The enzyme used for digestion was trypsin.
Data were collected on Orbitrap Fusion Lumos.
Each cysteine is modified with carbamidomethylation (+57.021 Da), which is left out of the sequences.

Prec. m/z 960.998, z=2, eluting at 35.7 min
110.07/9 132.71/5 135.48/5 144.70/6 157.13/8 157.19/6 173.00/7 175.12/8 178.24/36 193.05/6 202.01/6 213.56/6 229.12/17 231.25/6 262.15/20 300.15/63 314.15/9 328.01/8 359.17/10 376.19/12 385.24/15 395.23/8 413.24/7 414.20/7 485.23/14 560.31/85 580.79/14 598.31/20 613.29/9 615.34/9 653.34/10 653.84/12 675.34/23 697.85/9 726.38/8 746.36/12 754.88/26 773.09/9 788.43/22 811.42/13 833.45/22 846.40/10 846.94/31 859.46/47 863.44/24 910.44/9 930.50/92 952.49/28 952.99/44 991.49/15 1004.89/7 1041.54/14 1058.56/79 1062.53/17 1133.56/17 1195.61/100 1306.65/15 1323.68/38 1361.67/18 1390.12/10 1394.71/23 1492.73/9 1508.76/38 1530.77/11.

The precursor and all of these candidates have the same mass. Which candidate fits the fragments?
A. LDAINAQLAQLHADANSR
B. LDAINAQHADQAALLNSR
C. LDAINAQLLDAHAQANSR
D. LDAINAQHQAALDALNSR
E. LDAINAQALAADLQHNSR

Option D.

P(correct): 99%
Assignments:
y1: 175.12
y2: 262.15
y3: 376.19
y5: 560.31
y6: 675.34
y7: 788.43
y8: 859.46
y9: 930.50
y10: 1058.56
y11: 1195.61
y12: 1323.68
y13: 1394.71
y13++: 697.85
y14: 1508.76
y14++: 754.88
y15++: 811.42
y16++: 846.94
b2: 229.12
b3: 300.15
b4: 413.24
b6: 598.31
b7: 726.38
b8: 863.44
b9: 991.49
b10: 1062.53
b11: 1133.56
b13: 1361.67
y3-NH3: 359.17
y10-NH3: 1041.54
y12-NH3: 1306.65
y12-H2O++: 653.34
y14-NH3++: 746.36
b4-H2O: 395.23
b8-NH3: 846.40
a4: 385.24
prec-NH3++: 952.49
int. NAQ: 314.15
int. DAIN: 414.20
Imm-H: 110.07
y12-H2O++ isotope: 653.84
prec-NH3++ isotope: 952.99